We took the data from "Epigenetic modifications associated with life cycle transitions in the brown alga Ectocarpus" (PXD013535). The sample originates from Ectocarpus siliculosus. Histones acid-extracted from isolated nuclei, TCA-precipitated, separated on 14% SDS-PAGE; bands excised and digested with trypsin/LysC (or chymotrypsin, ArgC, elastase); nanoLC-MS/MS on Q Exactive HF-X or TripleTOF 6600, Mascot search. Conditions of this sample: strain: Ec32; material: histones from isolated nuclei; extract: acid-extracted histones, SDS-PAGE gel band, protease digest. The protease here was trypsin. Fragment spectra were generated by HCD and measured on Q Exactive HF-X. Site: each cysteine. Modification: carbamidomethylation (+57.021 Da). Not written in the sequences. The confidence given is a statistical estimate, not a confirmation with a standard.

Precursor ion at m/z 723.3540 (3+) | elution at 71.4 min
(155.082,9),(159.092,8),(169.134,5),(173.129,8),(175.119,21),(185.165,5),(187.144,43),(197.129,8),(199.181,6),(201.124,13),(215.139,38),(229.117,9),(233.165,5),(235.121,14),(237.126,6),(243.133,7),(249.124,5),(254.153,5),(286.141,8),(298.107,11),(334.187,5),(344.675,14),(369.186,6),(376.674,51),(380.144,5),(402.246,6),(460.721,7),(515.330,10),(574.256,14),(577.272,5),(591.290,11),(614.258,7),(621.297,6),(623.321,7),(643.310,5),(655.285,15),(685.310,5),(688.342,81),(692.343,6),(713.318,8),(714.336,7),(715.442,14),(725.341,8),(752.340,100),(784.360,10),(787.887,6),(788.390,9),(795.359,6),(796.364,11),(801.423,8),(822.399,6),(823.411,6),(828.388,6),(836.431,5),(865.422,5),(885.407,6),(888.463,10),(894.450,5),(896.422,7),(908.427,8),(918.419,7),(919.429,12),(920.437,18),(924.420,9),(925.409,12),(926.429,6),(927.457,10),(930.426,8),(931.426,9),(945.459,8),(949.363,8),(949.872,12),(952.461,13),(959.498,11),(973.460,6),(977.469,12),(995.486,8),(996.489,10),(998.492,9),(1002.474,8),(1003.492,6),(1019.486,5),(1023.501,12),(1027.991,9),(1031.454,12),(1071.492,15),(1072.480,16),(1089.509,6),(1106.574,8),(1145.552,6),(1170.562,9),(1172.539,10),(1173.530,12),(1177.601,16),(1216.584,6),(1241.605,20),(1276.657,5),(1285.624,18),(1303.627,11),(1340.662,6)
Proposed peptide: ITYDTPHVAFASLPGM(ox)FER
Assignment confidence: near certain
Also possible: none
Explained intensity: 55%; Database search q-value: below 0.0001; From protein: Aspartate Aminotransferase (Esi_0128_0018, D8LDX0); Residues: 281-299; Protein's organism: Ectocarpus siliculosus
Labelled peaks: 175.119 is y1 | 187.144 is a2 | 197.129 is b2-H2O | 215.139 is b2 | 334.187 is internal PHV | 344.675 is y6-CH4SO++ | 376.674 is y6++ | 380.144 is internal TYD | 577.272 is y10-NH3++ | 591.290 is y5-CH4SO | 621.297 is y11++ | 643.310 is b12-H2O++ | 655.285 is y5 | 688.342 is y6-CH4SO | 752.340 is y6 | 787.887 is y14++ | 788.390 is y14++ isotope | 801.423 is y7-CH4SO | 828.388 is b7 | 865.422 is y7 | 888.463 is y8-CH4SO | 927.457 is b8 | 945.459 is y17-CH4SO++ | 952.461 is y8 | 959.498 is y9-CH4SO | 977.469 is y17++ | 998.492 is b9 | 1019.486 is y18-NH3++ | 1023.501 is y9 | 1027.991 is y18++ | 1145.552 is b10 | 1170.562 is y10 | 1177.601 is y11-CH4SO | 1216.584 is b11 | 1241.605 is y11 | 1285.624 is b12-H2O | 1303.627 is b12 | 1340.662 is y12